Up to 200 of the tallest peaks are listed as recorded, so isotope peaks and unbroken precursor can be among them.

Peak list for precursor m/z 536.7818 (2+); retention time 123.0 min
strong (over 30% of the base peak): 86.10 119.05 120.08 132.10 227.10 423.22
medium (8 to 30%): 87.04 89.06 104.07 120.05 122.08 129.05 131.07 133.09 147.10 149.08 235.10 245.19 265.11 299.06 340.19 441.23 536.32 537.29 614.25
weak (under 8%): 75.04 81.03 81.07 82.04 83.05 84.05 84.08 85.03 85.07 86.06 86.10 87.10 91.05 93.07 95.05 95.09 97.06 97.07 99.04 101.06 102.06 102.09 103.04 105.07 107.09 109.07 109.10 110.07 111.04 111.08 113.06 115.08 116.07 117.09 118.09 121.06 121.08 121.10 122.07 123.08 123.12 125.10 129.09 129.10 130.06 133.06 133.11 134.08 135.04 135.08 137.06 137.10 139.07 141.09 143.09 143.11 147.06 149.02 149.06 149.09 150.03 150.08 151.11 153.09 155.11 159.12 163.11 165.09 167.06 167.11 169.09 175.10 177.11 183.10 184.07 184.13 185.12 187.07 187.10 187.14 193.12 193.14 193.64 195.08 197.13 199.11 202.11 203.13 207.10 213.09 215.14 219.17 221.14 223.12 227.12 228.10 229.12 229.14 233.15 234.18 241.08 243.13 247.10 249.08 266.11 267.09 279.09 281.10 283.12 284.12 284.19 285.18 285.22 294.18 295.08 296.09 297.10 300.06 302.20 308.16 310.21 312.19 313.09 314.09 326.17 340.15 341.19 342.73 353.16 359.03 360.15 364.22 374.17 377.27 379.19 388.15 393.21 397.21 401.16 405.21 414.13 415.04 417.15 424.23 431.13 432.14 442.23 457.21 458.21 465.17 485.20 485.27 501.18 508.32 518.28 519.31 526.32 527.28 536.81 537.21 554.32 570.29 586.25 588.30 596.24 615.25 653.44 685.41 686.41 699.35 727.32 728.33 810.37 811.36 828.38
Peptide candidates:
#1 [Gln->pyro-Glu]-QEFPEITIL | 0.99
Molecular formula: C51H77N9O16
Theoretical neutral mass: 1071.5488 Da
Error: +0.2 ppm
Bonds covered: 7 of 8
Taxon: Homo sapiens
Observed mass: 1071.549 Da
Annotation: 86.10 -> L/I immonium | 120.08 -> F immonium | 132.10 -> y1 | 340.19 -> internal PEI | 441.23 -> internal PEIT | 614.25 -> b5 | 245.19 -> y2 | 485.20 -> b4 | 241.08 -> b2 | 810.37 -> b7-H2O | 685.41 -> y6 | 828.38 -> b7 | 87.10 -> L/I immonium+i | 121.08 -> F immonium+i | 554.32 -> internal PEITI | 341.19 -> internal PEI+i | 213.09 -> a2 | 84.05 -> a1 | 442.23 -> internal PEIT+i | 388.15 -> b3 | 374.17 -> internal EFP | 615.25 -> b5+i | 360.15 -> a3 | 727.32 -> b6 | 586.25 -> a5 | 686.41 -> y6+i | 457.21 -> a4 | 102.06 -> E immonium | 133.11 -> y1+i | 596.24 -> b5-H2O | 728.33 -> b6+i

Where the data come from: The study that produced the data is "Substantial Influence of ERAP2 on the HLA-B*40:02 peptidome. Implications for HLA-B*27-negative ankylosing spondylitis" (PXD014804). The sample was taken from Homo sapiens. Conditions of this sample: strain: HMy2.C1R transfected with HLA-B*40:02; material: B lymphoblastoid cells; extract: HLA class I-bound peptides (W6/32 immunoaffinity, acid elution). Digestion protocol: none (no protease). Recorded with HCD fragmentation (instrument: Q Exactive).